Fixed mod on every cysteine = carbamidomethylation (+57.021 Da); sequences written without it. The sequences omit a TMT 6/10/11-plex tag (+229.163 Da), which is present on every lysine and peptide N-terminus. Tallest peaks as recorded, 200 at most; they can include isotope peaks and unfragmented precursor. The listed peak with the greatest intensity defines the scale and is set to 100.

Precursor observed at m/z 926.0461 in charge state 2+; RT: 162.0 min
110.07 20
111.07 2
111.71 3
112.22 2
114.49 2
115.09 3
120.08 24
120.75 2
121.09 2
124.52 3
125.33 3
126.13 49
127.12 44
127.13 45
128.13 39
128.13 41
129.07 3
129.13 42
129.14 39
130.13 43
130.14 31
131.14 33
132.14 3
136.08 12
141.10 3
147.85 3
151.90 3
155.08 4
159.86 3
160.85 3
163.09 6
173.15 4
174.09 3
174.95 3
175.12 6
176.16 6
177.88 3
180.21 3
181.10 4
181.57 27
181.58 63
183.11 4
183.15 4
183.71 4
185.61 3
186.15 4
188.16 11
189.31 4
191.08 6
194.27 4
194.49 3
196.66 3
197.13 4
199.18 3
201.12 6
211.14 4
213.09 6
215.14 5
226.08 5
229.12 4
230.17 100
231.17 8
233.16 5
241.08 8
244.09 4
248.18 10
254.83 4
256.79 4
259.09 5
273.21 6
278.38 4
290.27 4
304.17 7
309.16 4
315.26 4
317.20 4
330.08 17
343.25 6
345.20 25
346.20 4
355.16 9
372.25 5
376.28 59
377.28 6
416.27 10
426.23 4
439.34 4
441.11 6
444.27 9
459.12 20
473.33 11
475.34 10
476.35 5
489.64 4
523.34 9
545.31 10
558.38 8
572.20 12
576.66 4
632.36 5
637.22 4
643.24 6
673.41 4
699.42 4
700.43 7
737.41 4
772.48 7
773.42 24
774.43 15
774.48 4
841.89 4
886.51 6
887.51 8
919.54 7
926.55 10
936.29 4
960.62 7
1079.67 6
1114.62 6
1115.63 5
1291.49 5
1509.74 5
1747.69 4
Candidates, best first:
  DVTLDLVELTFK (secure)
PTMs: only the fixed ones
Chemical formula: C80[13C]8H145N15[15N]2O25
Mass error: -1.6 ppm
Taxon: Mus musculus
Measured neutral mass: 1850.078 Da
Residues the ladder does not order: L4-D5, V7-E8, L9-T10
Ions assigned: 120.08 (F immonium) | 126.13 (reporter) | 127.12 (reporter) | 127.13 (reporter) | 128.13 (reporter) | 128.13 (reporter) | 129.13 (reporter) | 129.14 (reporter) | 130.13 (reporter) | 130.14 (reporter) | 131.14 (reporter) | 132.14 (reporter iso1) | 230.17 (intact tag) | 231.17 (intact tag iso1) | 317.20 (a_1) | 345.20 (b_1) | 346.20 (b_1 iso1) | 376.28 (y_1) | 377.28 (y_1 iso1) | 416.27 (a_2) | 444.27 (b_2) | 523.34 (y_2) | 545.31 (b_3) | 773.42 (b_5) | 774.43 (b_5 iso1) | 886.51 (b_6) | 1114.62 (b_8) | 1115.63 (b_8 iso1)

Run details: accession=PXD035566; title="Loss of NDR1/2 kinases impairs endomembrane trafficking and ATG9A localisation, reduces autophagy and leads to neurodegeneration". Organism of origin: Mus musculus. The protease here was trypsin. Acquisition details: instrument Orbitrap Eclipse, fragmentation HCD.